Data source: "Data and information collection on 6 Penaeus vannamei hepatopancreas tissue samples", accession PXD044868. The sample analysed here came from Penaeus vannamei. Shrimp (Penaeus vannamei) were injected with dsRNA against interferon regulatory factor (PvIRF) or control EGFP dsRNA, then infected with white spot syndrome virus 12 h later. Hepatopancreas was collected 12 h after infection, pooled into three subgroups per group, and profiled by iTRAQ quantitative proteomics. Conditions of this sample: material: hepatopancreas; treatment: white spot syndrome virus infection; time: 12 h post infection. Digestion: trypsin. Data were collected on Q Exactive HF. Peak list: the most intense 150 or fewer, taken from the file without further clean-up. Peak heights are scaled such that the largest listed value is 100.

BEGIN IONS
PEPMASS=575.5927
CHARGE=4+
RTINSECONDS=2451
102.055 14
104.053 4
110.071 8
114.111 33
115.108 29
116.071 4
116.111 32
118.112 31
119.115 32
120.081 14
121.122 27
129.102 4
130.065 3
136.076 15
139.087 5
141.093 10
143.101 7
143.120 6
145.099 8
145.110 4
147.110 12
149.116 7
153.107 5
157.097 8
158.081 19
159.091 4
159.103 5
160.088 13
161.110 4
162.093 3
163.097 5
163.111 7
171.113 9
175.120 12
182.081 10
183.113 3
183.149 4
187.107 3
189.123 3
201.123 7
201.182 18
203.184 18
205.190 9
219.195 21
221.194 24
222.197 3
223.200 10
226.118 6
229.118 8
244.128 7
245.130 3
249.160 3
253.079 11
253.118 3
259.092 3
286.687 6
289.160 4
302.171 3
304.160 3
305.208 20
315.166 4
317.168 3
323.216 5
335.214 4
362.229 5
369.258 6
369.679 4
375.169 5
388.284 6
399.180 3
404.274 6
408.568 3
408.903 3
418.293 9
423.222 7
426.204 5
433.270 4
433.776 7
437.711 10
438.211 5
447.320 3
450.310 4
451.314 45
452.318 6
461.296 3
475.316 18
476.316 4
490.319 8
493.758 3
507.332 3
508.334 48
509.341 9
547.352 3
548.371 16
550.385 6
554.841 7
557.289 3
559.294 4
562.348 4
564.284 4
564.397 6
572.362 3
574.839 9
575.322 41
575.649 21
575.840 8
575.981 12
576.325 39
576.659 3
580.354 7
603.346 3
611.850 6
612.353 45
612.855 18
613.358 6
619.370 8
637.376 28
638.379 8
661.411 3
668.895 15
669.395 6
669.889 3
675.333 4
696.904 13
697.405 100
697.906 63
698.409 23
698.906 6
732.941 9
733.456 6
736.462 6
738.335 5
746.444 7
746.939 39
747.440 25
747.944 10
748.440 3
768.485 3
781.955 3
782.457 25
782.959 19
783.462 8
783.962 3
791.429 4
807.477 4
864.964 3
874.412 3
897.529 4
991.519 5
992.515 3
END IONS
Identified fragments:
451.314  y1 +K(itraq8)
508.334  y2 +G
637.376  y3 +E
807.477  y5 +AV
369.258  b1++ +(itraq8)-K(itraq8)
433.776  b2++ +E
490.319  b3++ +L
554.841  b4++ +E
612.353  b5++ +D
668.895  b6++ +L
697.405  b7++ +G
746.939  b8++ +V
782.457  b9++ +A
619.370  y3-H2O
603.346  b5-H2O++
102.055  imm E
305.208  whole tag
114.111  tag reporter
115.108  tag reporter
116.111  tag reporter
118.112  tag reporter
119.115  tag reporter
121.122  tag reporter
452.318  y1 M+1
509.341  y2 M+1
612.855  b5++ M+1
613.358  b5++ M+2
638.379  y3 M+1
669.395  b6++ M+1
697.906  b7++ M+1
698.409  b7++ M+2
698.906  b7++ M+3
747.440  b8++ M+1
747.944  b8++ M+2
748.440  b8++ M+3
782.959  b9++ M+1
783.462  b9++ M+2
783.962  b9++ M+3
Hits:
#1 (itraq8)-K(itraq8)ELEDLGVAVEGK(itraq8)	confident
Mods: an iTRAQ 8-plex tag on the N-terminus, an iTRAQ 8-plex tag on K1 and an iTRAQ 8-plex tag on K13
Precursor mass error: -6.3 ppm
Cleavages seen: 12 of 12
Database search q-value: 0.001
Termini: one end was not made by the enzyme
Order not fixed by the main ion series: none